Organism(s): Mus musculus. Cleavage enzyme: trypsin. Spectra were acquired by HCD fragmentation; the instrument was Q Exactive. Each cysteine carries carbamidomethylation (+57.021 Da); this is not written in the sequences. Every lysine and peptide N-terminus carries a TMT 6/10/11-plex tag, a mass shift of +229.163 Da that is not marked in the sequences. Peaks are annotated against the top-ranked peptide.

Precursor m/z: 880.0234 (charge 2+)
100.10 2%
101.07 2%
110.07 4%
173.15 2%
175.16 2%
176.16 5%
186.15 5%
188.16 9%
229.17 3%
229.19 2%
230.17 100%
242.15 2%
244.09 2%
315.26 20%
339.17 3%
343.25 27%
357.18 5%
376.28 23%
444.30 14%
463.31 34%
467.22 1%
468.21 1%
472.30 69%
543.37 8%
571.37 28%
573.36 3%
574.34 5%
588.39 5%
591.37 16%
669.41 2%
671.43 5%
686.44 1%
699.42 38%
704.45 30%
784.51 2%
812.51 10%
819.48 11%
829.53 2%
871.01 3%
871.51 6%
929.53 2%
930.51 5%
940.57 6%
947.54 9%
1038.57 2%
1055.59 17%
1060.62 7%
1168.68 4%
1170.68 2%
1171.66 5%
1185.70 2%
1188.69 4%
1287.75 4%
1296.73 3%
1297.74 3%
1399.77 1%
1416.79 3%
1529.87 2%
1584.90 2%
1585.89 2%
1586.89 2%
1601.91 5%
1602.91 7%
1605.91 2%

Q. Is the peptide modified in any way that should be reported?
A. No reportable modification.

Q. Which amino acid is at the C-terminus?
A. K, lysine.

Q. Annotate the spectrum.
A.
- 101.07: imm(Q)
- 230.17: tag ion
- 242.15: internal-QL
- 244.09: internal-QD
- 315.26: a1
- 339.17: internal-EVQ-H2O
- 343.25: b1
- 357.18: internal-EVQ
- 376.28: y1
- 444.30: a2
- 463.31: y2
- 472.30: b2
- 543.37: a3
- 571.37: b3
- 573.36: y3-H2O
- 574.34: y3-NH3
- 591.37: y3
- 671.43: a4
- 686.44: y4-H2O
- 699.42: b4
- 704.45: y4
- 784.51: a5
- 812.51: b5
- 819.48: y5
- 871.01: prec-H2O++
- 871.51: prec-NH3++
- 929.53: y6-H2O
- 930.51: y6-NH3
- 940.57: b6
- 947.54: y6
- 1038.57: b7-NH3
- 1055.59: b7
- 1060.62: y7
- 1168.68: b8
- 1170.68: y8-H2O
- 1171.66: y8-NH3
- 1188.69: y8
- 1287.75: y9
- 1296.73: b9
- 1297.74: b9 isotope
- 1399.77: y10-NH3
- 1416.79: y10

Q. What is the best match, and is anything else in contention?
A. LEVQLQDLQSK
Estimated probability: 99%

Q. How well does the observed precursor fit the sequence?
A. The computed m/z is 880.0219; the error is therefore +1.7 ppm.

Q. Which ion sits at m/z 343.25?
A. The ion b1 accounts for m/z 343.25: the first residue (L), charge 1+.

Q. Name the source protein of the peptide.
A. Myosin-11 (Myh11, O08638), residues 1257 to 1267.